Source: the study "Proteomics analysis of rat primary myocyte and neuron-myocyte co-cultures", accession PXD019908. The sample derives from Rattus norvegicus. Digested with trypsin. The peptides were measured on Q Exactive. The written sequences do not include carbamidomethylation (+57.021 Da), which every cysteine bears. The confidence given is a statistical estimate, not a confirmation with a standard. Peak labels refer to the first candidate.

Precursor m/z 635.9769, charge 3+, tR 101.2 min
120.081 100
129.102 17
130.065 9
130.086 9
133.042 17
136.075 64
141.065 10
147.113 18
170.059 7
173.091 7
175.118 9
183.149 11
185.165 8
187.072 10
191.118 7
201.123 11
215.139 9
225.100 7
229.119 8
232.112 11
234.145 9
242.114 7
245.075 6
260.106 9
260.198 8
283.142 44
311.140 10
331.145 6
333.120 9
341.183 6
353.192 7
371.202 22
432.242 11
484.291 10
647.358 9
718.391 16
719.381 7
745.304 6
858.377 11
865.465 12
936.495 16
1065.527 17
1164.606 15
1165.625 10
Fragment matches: Imm-F at 120.081 | y1-H2O at 129.102 | y1-NH3 at 130.086 | Imm-C(cam) at 133.042 | Imm-Y at 136.075 | y1 at 147.113 | TA internal at 173.091 | VE-CO internal at 201.123 | HS internal at 225.100 | VE internal at 229.119 | CV-CO internal at 232.112 | y2 at 234.145 | CV internal at 260.106 | a2 at 283.142 | b2 at 311.140 | ACV internal at 331.145 | TAC internal at 333.120 | y3-H2O at 353.192 | y3 at 371.202 | y4 at 484.291 | y5 at 647.358 | y6 at 718.391 | y7 at 865.465 | y8 at 936.495 | y9 at 1065.527 | y10 at 1164.606
Match: FYTACVVEAFAYLHSK
Estimated confidence: 99%
Also possible: -
Modifications: only the fixed ones
Precursor error: -2.2 ppm
Intensity explained: 76%
Bond coverage: 11 of 15
Neutral mass: 1904.909 Da